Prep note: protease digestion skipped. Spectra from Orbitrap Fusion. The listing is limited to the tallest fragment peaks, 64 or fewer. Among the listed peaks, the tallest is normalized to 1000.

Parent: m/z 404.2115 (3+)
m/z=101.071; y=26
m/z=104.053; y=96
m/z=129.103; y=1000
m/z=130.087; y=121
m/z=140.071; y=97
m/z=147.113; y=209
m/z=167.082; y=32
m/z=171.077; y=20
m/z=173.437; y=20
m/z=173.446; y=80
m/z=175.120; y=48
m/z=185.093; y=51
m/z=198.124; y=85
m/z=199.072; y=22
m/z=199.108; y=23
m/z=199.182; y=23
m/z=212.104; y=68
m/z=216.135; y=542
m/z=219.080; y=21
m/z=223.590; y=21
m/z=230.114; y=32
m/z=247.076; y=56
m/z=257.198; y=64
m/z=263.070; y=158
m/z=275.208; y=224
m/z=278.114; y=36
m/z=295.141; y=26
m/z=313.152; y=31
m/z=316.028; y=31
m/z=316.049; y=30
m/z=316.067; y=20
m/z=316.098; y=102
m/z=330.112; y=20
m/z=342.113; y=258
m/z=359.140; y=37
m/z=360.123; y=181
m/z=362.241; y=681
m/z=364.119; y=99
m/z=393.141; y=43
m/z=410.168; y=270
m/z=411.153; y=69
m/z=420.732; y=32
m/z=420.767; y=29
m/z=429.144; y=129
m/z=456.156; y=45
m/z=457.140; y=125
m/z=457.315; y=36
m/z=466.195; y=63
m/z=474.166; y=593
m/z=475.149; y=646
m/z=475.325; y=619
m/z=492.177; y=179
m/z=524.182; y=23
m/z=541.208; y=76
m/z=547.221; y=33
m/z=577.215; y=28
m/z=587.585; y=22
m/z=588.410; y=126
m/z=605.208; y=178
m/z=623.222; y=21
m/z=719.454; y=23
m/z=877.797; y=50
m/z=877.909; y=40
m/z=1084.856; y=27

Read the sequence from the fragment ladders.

Precursor record: m/z 404.2115 | charge 3+ | neutral mass 1209.613 Da.

y ladder, read from the C-terminal end, beginning with water plus a proton (19.018):
y1 147.113: +128.095 = K
y2 275.208: +128.095 = K
y3 362.241: +87.033 = S
y4 475.325: +113.084 = L/I
y5 588.410: +113.085 = L/I
y6 719.454: +131.044 = M
Remainder from the last y ion to MH+: 491.17 = an open gap

The b ladder begins at 1.007 (a proton) and is read from the N-terminus:
b2 230.114: +229.107 = possibly Q + T
b4 492.177: +262.063 = possibly D + M(+15.99), or M + M
b5 623.222: +131.045 = M

That gives [gap 229.107][gap 262.063]MLLSKK; these steps do not settle the rest. Leu and Ile weigh the same, so both are written L.

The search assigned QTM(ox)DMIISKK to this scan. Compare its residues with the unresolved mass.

229.107 = QT (calculated 229.106)
262.063 = M(ox)D (calculated 262.062)
Total: 1209.610 Da calculated, 1209.613 Da from the precursor.

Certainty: 0.99
Peak identities: 101.071 is a1, 104.053 is imm M, 129.103 is y1-H2O, 130.087 is y1-NH3, 147.113 is y1, 198.124 is int(SK-H2O), 212.104 is b2-H2O, 216.135 is int(SK), 219.080 is int(DM-CO), 230.114 is b2, 247.076 is int(DM), 257.198 is y2-H2O, 263.070 is int(M(ox)D), 275.208 is y2, 313.152 is b3-CH4SO, 359.140 is b3-H2O, 360.123 is b3-NH3, 362.241 is y3, 364.119 is int(TM(ox)D), 457.315 is y4-H2O, 474.166 is b4-H2O, 475.149 is b4-NH3, 475.325 is y4, 492.177 is b4, 588.410 is y5, 605.208 is b5-H2O, 623.222 is b5, 719.454 is y6